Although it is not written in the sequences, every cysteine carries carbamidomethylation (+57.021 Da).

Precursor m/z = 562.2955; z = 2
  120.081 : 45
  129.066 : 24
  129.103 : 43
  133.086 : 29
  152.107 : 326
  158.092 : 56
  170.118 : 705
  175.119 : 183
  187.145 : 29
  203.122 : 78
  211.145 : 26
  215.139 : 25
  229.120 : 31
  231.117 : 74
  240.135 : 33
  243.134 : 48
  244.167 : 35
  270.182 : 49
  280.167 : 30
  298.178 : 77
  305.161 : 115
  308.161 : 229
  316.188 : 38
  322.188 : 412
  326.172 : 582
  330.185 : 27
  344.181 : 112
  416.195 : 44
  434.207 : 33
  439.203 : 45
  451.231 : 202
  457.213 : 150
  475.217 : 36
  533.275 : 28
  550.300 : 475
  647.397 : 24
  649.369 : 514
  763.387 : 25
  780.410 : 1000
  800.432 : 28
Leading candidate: EK[hydroxyisobutyryl]MVVEFR, probability 90%
Theoretical neutral mass: 1122.5743 Da; Precursor error: +1.9 ppm; Intensity explained: 69%; Bonds covered: 6 of 7; Taxon: Mus musculus
Fragment assignments:
imm. F	120.081
y_1-NH3	158.092
y_1	175.119
internal-MV-CO	203.122
internal-VE	229.120
internal-MV	231.117
y_2-NH3	305.161
a_2	316.188
y_2	322.188
b_2-H2O	326.172
internal-MVV	330.185
b_2	344.181
y_3-NH3	434.207
y_3	451.231
b_3-H2O	457.213
y_4-NH3	533.275
y_4	550.300
y_5	649.369
y_6-NH3	763.387
y_6	780.410

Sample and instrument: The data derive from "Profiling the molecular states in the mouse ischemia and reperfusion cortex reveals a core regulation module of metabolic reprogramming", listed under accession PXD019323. The sample was taken from Mus musculus. Proteins were subjected to digestion with trypsin. Setup: Q Exactive Plus, HCD.